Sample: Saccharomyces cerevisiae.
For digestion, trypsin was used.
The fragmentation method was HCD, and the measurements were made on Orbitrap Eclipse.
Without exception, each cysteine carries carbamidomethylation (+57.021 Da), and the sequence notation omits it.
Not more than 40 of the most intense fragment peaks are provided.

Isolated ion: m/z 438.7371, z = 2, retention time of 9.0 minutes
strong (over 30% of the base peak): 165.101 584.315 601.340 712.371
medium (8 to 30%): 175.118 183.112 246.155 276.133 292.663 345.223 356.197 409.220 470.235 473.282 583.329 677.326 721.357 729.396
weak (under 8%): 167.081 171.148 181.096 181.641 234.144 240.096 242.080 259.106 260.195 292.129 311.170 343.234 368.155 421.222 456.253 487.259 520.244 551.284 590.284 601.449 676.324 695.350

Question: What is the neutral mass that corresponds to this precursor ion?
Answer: 875.460 Da, found by subtracting 1.00728 from the m/z and multiplying the difference by 2.

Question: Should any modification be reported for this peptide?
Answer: No.

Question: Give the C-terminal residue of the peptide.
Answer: R, that is, arginine.

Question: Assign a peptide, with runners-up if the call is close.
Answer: FQQQVAR
How sure: confident, 99%

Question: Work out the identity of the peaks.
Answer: 175.118: y1, 246.155: y2, 259.106: b2-NH3, 276.133: b2, 292.663: y5-NH3²⁺, 345.223: y3, 456.253: y4-NH3, 473.282: y4, 584.315: y5-NH3, 601.340: y5, 712.371: y6-NH3, 729.396: y6

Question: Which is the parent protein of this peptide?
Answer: Syntaxin-8 (SYN8, P31377), residues 82 to 88.

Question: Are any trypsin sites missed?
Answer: No, none.